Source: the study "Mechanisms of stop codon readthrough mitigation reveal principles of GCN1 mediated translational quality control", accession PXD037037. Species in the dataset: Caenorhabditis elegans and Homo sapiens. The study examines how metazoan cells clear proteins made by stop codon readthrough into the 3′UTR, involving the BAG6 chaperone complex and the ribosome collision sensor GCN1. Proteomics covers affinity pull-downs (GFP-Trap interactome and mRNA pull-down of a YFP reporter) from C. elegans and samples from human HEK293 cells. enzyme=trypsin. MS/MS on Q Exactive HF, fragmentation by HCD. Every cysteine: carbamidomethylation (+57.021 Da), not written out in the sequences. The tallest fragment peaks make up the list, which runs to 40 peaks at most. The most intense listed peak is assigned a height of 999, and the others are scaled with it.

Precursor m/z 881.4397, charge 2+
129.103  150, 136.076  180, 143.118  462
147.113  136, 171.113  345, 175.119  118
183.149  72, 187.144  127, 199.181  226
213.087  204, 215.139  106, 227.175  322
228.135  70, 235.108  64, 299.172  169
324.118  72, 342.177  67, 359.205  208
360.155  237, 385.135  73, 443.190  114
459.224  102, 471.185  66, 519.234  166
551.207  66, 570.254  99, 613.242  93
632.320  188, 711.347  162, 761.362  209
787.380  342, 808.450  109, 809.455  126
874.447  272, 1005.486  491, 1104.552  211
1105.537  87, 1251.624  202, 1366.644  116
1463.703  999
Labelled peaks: y1 (175.119), y3 (359.205), y4 (519.234), y5 (632.320), y6 (761.362), y7 (874.447), y8 (1005.486), y9 (1104.552), y10 (1251.624), y11 (1366.644), y12 (1463.703), b2 (171.113), b3 (299.172), y3-NH3 (342.177), y13-H2O(2+) (787.380), a2 (143.118), internal-PD (213.087), internal-VQ (228.135), internal-PDF (360.155), internal-PDFV (459.224)
Suggested sequence: AVQPDFVMLELCPSR, almost certain
Formula: C77H124N20O23S2; Calculated monoisotopic mass: 1760.8590 Da; Explained intensity: 68%; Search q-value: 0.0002; Source protein: TraB domain-containing protein (CELE_F38A5.2, H2KZA2); Organism: Caenorhabditis elegans; Residues whose order the peaks leave open: A1-V2, P13-S14